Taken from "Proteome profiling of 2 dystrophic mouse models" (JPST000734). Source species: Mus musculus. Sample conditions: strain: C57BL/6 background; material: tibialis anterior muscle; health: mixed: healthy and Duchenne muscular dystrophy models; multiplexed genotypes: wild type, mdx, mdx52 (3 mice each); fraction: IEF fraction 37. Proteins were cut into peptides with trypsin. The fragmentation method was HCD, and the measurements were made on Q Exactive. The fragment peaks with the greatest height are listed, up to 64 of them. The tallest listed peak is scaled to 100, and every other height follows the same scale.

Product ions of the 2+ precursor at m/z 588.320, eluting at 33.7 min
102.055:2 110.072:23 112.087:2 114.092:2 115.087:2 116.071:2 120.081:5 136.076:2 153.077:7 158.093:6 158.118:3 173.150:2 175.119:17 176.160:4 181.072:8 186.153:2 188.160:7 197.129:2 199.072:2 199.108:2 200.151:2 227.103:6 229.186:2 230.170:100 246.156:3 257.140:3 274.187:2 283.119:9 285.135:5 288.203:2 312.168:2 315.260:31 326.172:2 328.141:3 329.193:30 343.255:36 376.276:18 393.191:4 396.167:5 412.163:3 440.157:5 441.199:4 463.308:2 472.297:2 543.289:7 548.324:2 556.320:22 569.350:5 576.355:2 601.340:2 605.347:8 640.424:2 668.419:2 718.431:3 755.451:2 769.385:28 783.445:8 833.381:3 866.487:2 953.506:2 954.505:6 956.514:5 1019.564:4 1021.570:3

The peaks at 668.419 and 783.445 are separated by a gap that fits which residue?
The two peaks differ by 115.026; this matches aspartate (D), residue mass 115.027.

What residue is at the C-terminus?
R, that is, arginine.

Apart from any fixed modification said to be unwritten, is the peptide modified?
Yes, it has a TMT 6/10/11-plex tag on the N-terminus and oxidation on M6.

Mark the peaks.
y1 +R: 175.119
y2 +A: 246.156
y3 +M[+15.9949]: 393.191
y7: 833.381
b1 +[+229.1629]-I: 343.255
b3 +PE: 569.350
b4 +V: 668.419
b5 +D: 783.445
y1-NH3: 158.093
y3-CH4SO: 329.193
y5-CH4SO: 543.289
y7-CH4SO: 769.385
b6-CH4SO: 866.487
a1: 315.260
a4: 640.424
a5: 755.451
precursor-CH4SO(2+): 556.320
int(PEV): 326.172
int(PEVD): 441.199
immonium E: 102.055
immonium R-NH3: 112.087
cleaved tag: 230.170

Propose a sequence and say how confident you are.
1) [+229.1629]-IPEVDM[+15.9949]AR (prob. 99%)

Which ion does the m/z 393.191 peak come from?
The ion y3 accounts for m/z 393.191: the last 3 residues (MAR), charge 1+.

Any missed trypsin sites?
The peptide contains none.